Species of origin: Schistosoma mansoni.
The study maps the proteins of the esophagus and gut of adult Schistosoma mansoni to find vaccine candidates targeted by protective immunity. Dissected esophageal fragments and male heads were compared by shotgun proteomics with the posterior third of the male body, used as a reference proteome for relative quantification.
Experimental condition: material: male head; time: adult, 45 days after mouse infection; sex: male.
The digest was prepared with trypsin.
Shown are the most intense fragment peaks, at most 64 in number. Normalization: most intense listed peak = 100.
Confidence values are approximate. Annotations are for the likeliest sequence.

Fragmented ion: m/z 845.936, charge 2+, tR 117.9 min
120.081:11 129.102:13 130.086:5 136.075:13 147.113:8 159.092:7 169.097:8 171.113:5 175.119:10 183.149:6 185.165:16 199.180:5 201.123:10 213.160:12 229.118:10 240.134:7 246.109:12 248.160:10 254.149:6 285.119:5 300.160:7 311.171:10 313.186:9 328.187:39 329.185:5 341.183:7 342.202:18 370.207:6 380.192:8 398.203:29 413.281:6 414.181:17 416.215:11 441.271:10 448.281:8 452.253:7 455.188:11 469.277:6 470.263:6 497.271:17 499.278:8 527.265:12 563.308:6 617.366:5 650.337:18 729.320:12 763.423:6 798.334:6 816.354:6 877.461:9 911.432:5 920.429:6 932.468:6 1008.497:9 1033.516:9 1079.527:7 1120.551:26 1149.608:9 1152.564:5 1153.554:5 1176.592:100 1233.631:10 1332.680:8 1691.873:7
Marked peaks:
y1	147.113
y2	248.160
y4	448.281
y5	563.308
y6	650.337
y7	763.423
y8	877.461
y9	1008.497
y10	1079.527
y11	1176.592
y13	1332.680
b3	246.109
b5	416.215
y1-H2O	129.102
y1-NH3	130.086
b4-H2O	341.183
b5-H2O	398.203
b6-H2O	497.271
b10-NH3	911.432
internal GVP	254.149
internal PAMN	414.181
internal PAMNI	527.265
Top hit: SGTLGVPAMNISDSITK (confident, 99%)
Chemical formula: C71H123N19O26S
Explained intensity: 45%
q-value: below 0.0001
Residues the ladder does not order: S1-T3, S14-I15